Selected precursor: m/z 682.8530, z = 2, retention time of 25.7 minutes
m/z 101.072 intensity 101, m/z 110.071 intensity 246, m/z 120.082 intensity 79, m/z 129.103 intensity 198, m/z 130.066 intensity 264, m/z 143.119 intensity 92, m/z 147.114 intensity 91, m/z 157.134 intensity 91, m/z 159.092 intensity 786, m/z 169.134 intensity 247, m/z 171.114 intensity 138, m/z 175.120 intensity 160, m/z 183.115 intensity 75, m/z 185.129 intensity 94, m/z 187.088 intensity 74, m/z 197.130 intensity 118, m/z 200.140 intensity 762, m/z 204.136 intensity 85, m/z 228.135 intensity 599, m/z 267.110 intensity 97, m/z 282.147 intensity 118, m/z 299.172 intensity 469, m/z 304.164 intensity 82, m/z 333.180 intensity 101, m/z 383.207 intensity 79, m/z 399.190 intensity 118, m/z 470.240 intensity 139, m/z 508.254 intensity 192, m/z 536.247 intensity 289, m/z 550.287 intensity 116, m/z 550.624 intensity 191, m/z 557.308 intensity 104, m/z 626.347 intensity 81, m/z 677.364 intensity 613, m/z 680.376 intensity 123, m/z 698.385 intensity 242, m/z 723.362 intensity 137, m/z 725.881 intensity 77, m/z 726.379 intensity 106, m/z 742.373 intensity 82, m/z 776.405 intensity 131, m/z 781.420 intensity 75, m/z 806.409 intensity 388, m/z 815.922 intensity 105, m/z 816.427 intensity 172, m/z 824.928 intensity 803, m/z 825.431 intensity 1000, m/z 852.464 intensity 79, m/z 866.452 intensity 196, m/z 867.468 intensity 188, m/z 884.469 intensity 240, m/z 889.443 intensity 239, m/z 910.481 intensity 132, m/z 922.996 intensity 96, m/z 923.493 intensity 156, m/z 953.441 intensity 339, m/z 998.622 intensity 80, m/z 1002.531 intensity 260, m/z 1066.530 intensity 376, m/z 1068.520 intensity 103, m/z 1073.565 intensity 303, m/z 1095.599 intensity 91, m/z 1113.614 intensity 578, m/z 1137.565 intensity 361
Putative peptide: NLALM[Oxidation]EPYLER - 99%
Mods: oxidation on M5
Elemental formula: C60H97N15O19S
Calculated monoisotopic mass: 1363.6806 Da
Matched intensity: 35%
Bonds covered: 7 of 10
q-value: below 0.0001
From protein: 4Fe-4S ferredoxin, iron-sulphur binding, conserved site (DEACI_1303, A0A8S0X498)
Residues: 289-299
Organism: Acididesulfobacillus acetoxydans
Measured neutral mass: 1363.691 Da
Ions assigned: 175.120: y1, 200.140: a2, 228.135: b2, 282.147: b3-NH3, 299.172: b3, 304.164: y2, 677.364: y5, 806.409: y6, 889.443: y7-CH4SO, 953.441: y7, 1002.531: y8-CH4SO, 1066.530: y8, 1073.565: y9-CH4SO, 1137.565: y9
Probably co-isolated: LGTQGLQWPVPTAEHPGTKFLHEGK [z=4] - 147.114: y1, 171.114: b2, 204.136: y2, 333.180: y3, 470.240: y4, 698.385: b7, 884.469: b8, 1113.614: y10

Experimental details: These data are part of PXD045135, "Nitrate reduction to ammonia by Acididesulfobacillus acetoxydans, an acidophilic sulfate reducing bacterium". Sample: Acididesulfobacillus acetoxydans. Sample details: strain: DSM 29876; material: cells; medium: anoxic basal medium with glycerol and yeast extract; time: mid-exponential phase; treatment: nitrate as electron acceptor (20 mM nitrate). Cleaved with trypsin. Fragmentation by HCD; spectra measured on Orbitrap Exploris 480.